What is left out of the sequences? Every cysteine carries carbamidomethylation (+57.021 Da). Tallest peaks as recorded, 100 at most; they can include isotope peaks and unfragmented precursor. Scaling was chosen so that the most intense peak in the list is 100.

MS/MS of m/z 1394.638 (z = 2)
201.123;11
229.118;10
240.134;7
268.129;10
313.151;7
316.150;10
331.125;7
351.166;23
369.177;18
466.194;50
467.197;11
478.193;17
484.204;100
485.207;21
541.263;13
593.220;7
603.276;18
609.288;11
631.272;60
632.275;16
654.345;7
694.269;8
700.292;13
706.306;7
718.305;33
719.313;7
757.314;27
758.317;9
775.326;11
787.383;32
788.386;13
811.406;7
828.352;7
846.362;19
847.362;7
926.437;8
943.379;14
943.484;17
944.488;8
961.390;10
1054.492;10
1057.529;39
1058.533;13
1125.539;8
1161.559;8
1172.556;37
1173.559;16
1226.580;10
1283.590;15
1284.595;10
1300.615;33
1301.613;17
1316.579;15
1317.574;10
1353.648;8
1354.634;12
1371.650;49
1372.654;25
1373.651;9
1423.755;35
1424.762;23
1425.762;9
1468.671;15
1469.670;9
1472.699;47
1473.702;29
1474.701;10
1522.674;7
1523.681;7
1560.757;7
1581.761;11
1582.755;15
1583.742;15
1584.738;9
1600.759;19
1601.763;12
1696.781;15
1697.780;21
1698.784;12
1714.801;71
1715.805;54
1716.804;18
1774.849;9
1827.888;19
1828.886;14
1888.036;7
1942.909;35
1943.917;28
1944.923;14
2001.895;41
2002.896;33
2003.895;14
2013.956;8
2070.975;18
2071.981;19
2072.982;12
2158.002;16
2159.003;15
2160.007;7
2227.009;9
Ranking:
- [-17.0265]-QGVTDFSGADINQTAQDNRPQSIDID, confident
Mods: cyclisation to pyroglutamate on the N-terminus; Molecular formula: C115H178N34O47; Calculated mass: 2787.2584 Da; Share of listed intensity explained: 86%; Cleavages seen: 18 of 25; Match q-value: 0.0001; Protein: UPF0426 protein ssl0294 (ssl0294, P74786); Position in protein: 45-70; Protein's organism: Synechocystis sp.; Measured neutral mass: 2787.261 Da
Identified fragments: internal VT 201.123, y2-H2O 229.118, a3 240.134, b3 268.129, internal PQS 313.151, internal VTD 316.150, internal SGAD 331.125, b4-H2O 351.166, b4 369.177, b5-H2O 466.194, b5-H2O+i 467.197, b5 484.204, b5+i 485.207, internal PQSID 541.263, a6 603.276, b6 631.272, b6+i 632.275, internal PQSIDI 654.345, b7-H2O 700.292, b7 718.305, b7+i 719.313, b8-H2O 757.314, b8-H2O+i 758.317, b8 775.326, y7 787.383, y7+i 788.386, b9-H2O 828.352, b9 846.362, b9+i 847.362, b10-H2O 943.379, y8 943.484, y8+i 944.488, b10 961.390, y9 1057.529, y9+i 1058.533, y10 1172.556, y10+i 1173.559, y11-NH3 1283.590, y11-NH3+i 1284.595, y11 1300.615, y11+i 1301.613, b13 1316.579, b13+i 1317.574, y12-H2O 1353.648, y12-NH3 1354.634, y12 1371.650, y12+i 1372.654, y12+2i 1373.651, y13 1472.699, y13+i 1473.702, y13+2i 1474.701, y14-H2O 1582.755, y14 1600.759, y14+i 1601.763, y15-H2O 1696.781, y15-NH3 1697.780, y15-NH3+i 1698.784, y15 1714.801, y15+i 1715.805, y15+2i 1716.804, y16 1827.888, y16+i 1828.886, y17 1942.909, y17+i 1943.917, y17+2i 1944.923, b19 2001.895, b19+i 2002.896, b19+2i 2003.895, y18 2013.956, y19 2070.975, y19+i 2071.981, y19+2i 2072.982, y20 2158.002, y20+i 2159.003, y20+2i 2160.007, b21 2227.009

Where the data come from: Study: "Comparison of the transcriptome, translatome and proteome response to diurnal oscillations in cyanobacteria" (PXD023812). Biological source: Synechocystis sp. PCC 6803 substr. GT-I. Conditions of this sample: strain: PCC 6803 substrain GT-I; material: cells; medium: BG-11; setting: turbidostat photobioreactor, artificial day-night light regime, 7% CO2. Enzyme: trypsin. Tandem mass spectra were obtained on Q Exactive HF by means of HCD fragmentation.